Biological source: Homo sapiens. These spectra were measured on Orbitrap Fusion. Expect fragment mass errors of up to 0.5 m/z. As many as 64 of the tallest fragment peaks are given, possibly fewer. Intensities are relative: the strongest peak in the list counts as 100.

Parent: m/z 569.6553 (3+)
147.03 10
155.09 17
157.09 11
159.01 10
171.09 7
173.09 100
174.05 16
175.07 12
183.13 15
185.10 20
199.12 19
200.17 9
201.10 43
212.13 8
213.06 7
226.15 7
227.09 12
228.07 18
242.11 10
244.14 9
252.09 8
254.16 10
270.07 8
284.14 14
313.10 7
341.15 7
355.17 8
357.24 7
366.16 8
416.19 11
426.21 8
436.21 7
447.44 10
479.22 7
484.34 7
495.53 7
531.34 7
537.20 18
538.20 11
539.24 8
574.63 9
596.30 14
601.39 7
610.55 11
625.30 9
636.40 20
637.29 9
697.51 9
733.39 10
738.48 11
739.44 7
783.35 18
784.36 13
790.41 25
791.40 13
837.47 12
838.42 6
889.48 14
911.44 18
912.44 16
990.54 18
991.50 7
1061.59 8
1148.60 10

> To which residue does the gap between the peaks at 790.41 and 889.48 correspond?
The match is valine (V): gap 99.07, residue mass 99.07.

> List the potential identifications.
  SLLSSASATVGHGLTAVK(+8) (confidence 0.99)

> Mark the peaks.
{"155.09": "y1", "173.09": "a2", "183.13": "b2-H2O", "201.10": "b2", "254.16": "y2", "270.07": "y5^2", "426.21": "y4", "596.30": "y6", "601.39": "y13-H2O^2", "610.55": "y13^2", "697.51": "y15^2", "733.39": "y7", "790.41": "y8", "791.40": "y8 M+1", "889.48": "y9", "990.54": "y10", "991.50": "y10 M+1", "1061.59": "y11", "1148.60": "y12"}

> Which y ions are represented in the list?
y1, y2, y4, y5, y6, y7, y8, y9, y10, y11, y12, y13 and y15.

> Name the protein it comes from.
Protein NOXP20 (FAM114A1, Q8IWE2), residues 136 to 153.

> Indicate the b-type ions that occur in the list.
b2.